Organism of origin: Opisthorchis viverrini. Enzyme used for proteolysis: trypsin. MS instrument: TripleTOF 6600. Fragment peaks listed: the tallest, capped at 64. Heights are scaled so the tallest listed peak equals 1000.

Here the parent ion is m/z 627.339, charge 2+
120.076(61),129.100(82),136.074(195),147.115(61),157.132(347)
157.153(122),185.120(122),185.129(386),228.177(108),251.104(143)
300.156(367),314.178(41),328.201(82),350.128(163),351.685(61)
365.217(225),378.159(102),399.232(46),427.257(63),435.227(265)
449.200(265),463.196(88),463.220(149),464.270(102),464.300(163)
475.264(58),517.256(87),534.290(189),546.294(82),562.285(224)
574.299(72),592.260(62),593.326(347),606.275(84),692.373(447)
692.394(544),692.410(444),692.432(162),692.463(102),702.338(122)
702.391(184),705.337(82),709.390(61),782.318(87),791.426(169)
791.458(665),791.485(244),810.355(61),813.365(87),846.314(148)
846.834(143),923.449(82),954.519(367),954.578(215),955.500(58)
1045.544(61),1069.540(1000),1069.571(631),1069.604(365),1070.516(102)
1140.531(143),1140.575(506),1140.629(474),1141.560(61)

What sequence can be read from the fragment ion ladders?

The neutral mass calculated from the precursor m/z 627.339 and charge 2+ is 1252.663 Da.

y series, C-terminal residue first, counted from water plus a proton (19.018):
y1 147.115: +128.097 = K
y3 365.217: +218.102 = possibly A + F
y5 593.326: +228.109 = possibly D + L/I, or E + V, or M + P
y6 692.394: +99.068 = V
y7 791.458: +99.064 = V
y8 954.519: +163.061 = Y
y10 1140.575: +186.056 = possibly A + D, or E + G
Subtract the last y ion from the whole peptide (MH+): 113.10 = L/I

In the b series, reading runs from the N-terminus and begins at a proton (1.007):
b2 185.129: +184.122 = possibly A + L/I
b3 300.156: +115.027 = D
b4 463.220: +163.064 = Y
b5 562.285: +99.065 = V

From b 185.129, y 1140.575 and the neutral mass: 71.03 = A

The steps fix LADYVV[228.109][218.102]K, where a mass stands for residues that they leave open. L = Leu or Ile.

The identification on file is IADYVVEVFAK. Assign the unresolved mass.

228.109 Da is EV, whose residues add up to 228.111.
218.102 Da is FA, whose residues add up to 218.106.
Its calculated mass is 1252.670 Da, and the precursor gives 1252.663.

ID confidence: almost certain
Fragment annotation:
mz,ion
147.115,y1
365.217,y3
593.326,y5
692.394,y6
791.458,y7
954.519,y8
1069.571,y9
1140.575,y10
185.129,b2
300.156,b3
463.220,b4
562.285,b5
129.100,y1-18
157.132,a2
534.290,a5
449.200,internal ADYV
136.074,Y immonium